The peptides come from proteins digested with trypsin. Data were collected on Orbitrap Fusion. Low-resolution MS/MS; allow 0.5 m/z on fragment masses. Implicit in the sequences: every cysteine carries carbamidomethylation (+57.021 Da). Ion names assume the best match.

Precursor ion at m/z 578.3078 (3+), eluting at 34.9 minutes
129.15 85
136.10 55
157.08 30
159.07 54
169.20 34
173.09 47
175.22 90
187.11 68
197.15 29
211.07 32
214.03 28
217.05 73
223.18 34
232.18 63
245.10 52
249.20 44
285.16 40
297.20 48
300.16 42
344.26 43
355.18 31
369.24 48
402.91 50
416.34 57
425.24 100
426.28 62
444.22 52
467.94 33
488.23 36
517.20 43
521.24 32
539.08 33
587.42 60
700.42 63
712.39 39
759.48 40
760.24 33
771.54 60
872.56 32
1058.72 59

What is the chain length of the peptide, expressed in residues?
Peptide length = 15 residues.

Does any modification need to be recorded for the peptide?
No modifications to list.

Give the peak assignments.
175.22 (y1); 425.24 (b7^2+); 488.23 (y4); 517.20 (b9^2+); 587.42 (y5); 700.42 (y6); 712.39 (b6); 771.54 (y7)

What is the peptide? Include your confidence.
SSHRDEHLALVAELR
Probability correct: 0.99
Runners-up: -

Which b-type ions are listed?
b6, b7 and b9.

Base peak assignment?
m/z 425.24: b7^2+, the first 7 residues (SSHRDEH), charge 2+.

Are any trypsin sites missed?
Missed sites: 1, after R4.

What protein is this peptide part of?
Carboxyl transferase domain protein (MSMEG_4717, A0R1D9), residues 2 to 16.